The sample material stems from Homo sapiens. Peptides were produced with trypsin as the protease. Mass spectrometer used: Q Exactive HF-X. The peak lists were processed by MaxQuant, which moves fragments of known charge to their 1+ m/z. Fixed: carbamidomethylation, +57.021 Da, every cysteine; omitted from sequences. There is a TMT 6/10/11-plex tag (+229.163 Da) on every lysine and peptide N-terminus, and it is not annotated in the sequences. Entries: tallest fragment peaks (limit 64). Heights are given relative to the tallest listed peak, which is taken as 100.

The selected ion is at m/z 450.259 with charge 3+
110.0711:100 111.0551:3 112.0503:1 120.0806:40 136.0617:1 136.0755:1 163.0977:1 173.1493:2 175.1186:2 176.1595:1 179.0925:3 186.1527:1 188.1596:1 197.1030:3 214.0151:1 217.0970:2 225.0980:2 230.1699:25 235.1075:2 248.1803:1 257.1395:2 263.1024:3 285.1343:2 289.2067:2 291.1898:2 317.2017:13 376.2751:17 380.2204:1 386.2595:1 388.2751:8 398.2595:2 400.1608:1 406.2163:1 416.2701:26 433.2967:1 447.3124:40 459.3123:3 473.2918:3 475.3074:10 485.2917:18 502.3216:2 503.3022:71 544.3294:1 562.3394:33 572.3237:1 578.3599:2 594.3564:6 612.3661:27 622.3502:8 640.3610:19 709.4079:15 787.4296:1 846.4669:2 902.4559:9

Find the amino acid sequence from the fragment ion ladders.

Precursor neutral mass is 1347.755 Da (m/z 450.259, charge state 3+).

Beginning at water plus a proton (19.018), read the y ions from the C-terminus:
y1 376.2751: +357.2573 = K(+229.16)
y2 447.3124: +71.0373 = A
y3 562.3394: +115.0270 = D
y4 709.4079: +147.0685 = F
y5 846.4669: +137.0590 = H
The last y ion falls 502.30 short of MH+, which corresponds to perhaps C(+57.02) + L/I, after taking off the terminal +229.16 (order unknown)

Reading the b ions from the N-terminus, with a proton (1.007) as the start:
b1 317.2017: +316.1944 = S with the terminal +229.16
b2 416.2701: +99.0684 = V
b3 503.3022: +87.0321 = S
b4 640.3610: +137.0588 = H
b5 787.4296: +147.0686 = F
b6 902.4559: +115.0263 = D
Interval from the last b ion to the full peptide (MH+ less H2O): 428.30 = perhaps A + K(+229.16) (order unknown)

The peptide that matches is SVSHFDAK, with a calculated mass of 1347.755 Da.

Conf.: 0.99
Annotated peaks: imm(H) (110.07); imm(F) (120.08); int(SH-28) (197.10); int(SH) (225.10); intact tag (230.17); int(FD-28) (235.11); int(HF-28) (257.14); int(FD) (263.10); int(HF) (285.13); a1 (289.21); b1 (317.20); y1 (376.28); a2 (388.28); b2-18 (398.26); int(HFD) (400.16); b2 (416.27); y2 (447.31); a3 (475.31); b3-18 (485.29); b3 (503.30); y3-18 (544.33); y3 (562.34); a4 (612.37); b4-18 (622.35); b4 (640.36); y4 (709.41); b5 (787.43); y5 (846.47); b6 (902.46)